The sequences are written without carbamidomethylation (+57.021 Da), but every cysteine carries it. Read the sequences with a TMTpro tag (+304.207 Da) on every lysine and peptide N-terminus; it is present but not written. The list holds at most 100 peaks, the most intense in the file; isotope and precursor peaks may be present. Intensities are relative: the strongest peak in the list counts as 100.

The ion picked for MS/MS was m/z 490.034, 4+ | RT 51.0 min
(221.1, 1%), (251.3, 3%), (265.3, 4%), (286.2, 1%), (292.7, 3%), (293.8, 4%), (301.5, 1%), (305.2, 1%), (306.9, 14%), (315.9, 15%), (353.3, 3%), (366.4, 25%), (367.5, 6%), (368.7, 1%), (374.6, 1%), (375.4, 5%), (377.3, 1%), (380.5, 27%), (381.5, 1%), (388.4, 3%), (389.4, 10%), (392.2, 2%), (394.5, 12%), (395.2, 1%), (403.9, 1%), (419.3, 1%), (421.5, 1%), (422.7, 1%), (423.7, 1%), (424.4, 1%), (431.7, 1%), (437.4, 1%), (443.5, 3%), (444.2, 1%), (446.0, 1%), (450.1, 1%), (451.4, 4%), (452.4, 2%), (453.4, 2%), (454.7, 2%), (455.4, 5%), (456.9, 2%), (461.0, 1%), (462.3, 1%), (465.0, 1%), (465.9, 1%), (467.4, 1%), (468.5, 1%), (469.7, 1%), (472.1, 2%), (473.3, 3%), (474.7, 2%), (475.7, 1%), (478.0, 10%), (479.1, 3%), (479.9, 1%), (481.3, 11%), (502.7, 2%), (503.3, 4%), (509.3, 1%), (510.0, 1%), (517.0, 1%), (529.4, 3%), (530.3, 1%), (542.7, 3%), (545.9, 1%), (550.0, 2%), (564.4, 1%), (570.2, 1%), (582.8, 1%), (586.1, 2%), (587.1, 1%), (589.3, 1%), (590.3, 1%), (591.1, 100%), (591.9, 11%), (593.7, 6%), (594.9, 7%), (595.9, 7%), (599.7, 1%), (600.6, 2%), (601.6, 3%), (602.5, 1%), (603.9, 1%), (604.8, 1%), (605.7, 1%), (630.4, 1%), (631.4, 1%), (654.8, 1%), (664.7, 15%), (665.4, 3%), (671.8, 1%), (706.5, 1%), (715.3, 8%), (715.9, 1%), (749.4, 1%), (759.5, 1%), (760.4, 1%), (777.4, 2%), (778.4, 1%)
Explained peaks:
* 451.4 = y1 +K
* 478.0 = y5²⁺
* 591.1 = y7²⁺ +PE
* 394.5 = y7³⁺
* 664.7 = y8²⁺ +F
* 392.2 = b1 +S
* 529.4 = b2 +H
* 315.9 = b3²⁺ +T
* 389.4 = b4²⁺ +F
* 306.9 = b3-H2O²⁺
* 380.5 = b4-H2O²⁺
* 530.3 = b2 13C
Peptide: SHTFPELAYRK [99%]
Chemical formula: C78[13C]14H143N19[15N]4O23
Intensity explained: 51%
Protein: Phenylalanine--tRNA ligase beta subunit (FARSB, Q9NSD9)
Location: 296-306
Precursor neutral mass: 1956.107 Da
Stretches of unproven order: P5-E6, L7-R10

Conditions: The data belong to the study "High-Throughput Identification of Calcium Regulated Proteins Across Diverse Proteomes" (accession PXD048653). Sample origin: Homo sapiens. Recorded for this sample: strain: HEK293T; material: cell lysate, soluble fraction after heating; treatment: thermal gradient 42-62 °C (PISA); fraction: 2. Protease for the digest: trypsin. Measured on Orbitrap Eclipse (CID). Fragment masses are of low resolution, good to about 0.5 m/z.